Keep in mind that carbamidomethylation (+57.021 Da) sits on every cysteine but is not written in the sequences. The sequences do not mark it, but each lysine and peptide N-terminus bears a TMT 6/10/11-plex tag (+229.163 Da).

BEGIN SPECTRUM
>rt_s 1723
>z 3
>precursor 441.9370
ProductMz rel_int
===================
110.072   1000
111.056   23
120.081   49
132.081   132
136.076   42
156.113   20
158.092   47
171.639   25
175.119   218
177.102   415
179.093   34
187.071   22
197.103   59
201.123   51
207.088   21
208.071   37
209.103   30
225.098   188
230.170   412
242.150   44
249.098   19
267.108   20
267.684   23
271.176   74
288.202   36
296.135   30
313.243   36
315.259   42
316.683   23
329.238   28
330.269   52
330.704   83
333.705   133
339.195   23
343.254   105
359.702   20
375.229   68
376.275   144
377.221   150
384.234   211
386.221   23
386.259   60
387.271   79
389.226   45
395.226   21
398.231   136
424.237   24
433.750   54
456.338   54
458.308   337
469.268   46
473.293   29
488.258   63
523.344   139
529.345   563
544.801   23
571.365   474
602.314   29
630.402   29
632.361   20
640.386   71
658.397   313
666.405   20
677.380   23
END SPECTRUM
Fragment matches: 175.119: y1+, 288.202: y2+, 387.271: y3+, 458.308: y4+, 529.345: y5+, 666.405: y6+, 333.705: y6++, 377.221: y7++, 343.254: b1+, 456.338: b2+, 571.365: b3+, 658.397: b4+, 398.231: b5++, 433.750: b6++, 469.268: b7++, 158.092: y1-NH3+, 271.176: y2-NH3+, 640.386: b4-H2O+, 389.226: b5-H2O++, 315.259: a1+, 630.402: a4+, 197.103: SH-CO internal, 207.088: SH-H2O internal, 209.103: HA internal, 225.098: SH internal, 242.150: AAV internal, 296.135: SHA internal, 110.072: Imm-H, 230.170: cleaved tag
Best match: ILDSHAAVLR
Chance of being right: 99%
Modified residues: only the fixed ones; Monoisotopic mass: 1322.7873 Da; Precursor mass error: +1.4 ppm; Stretches of unproven order: none

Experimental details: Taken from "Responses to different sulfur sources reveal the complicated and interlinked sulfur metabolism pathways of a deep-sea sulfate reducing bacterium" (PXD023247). The sample under study is from Oceanidesulfovibrio marinus. Experimental condition: run type: fraction series; strain: CS1; material: cells. Proteolysis: trypsin. Acquisition details: instrument Q Exactive Plus, fragmentation HCD.